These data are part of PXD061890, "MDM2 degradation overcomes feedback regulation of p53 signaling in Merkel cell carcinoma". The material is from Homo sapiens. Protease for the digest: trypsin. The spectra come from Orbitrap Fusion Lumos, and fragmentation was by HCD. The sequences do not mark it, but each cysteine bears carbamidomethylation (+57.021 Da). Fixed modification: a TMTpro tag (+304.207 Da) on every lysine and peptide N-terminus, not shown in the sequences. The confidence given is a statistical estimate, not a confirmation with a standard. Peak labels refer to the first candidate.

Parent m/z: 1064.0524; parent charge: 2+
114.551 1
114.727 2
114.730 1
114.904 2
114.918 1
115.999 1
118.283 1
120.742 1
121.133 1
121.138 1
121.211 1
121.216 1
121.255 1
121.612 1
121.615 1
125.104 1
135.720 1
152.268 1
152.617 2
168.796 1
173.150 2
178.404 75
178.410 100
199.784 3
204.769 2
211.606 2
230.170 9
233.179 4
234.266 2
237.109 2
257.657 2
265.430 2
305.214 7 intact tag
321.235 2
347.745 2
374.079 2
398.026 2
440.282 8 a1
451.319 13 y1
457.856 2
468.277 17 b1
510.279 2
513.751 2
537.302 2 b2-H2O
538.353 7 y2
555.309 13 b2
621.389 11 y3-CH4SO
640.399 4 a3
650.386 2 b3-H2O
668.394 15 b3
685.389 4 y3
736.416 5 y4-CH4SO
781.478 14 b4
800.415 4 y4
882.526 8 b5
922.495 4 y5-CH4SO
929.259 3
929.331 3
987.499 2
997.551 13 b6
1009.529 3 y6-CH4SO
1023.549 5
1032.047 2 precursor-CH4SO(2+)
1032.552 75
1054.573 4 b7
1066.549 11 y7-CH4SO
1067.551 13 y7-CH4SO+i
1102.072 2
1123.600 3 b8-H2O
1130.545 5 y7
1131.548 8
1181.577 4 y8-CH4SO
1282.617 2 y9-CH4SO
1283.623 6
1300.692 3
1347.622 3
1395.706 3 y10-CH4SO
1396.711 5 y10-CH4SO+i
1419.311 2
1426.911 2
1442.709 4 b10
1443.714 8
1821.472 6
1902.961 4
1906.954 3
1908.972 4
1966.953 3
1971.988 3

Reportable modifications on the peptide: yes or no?
Yep: oxidation on M11.

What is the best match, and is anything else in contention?
YSLLTDGSWDM[Oxidation]SK (firm)

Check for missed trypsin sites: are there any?
No missed sites.

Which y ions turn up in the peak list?
y1, y2, y3, y4 and y7.

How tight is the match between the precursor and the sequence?
Compared with the calculated m/z (1064.0498), the error amounts to +2.4 ppm.

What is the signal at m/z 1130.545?
Assignment for m/z 1130.545: y7, i.e. the last 7 residues (GSWDMSK), charge 1+.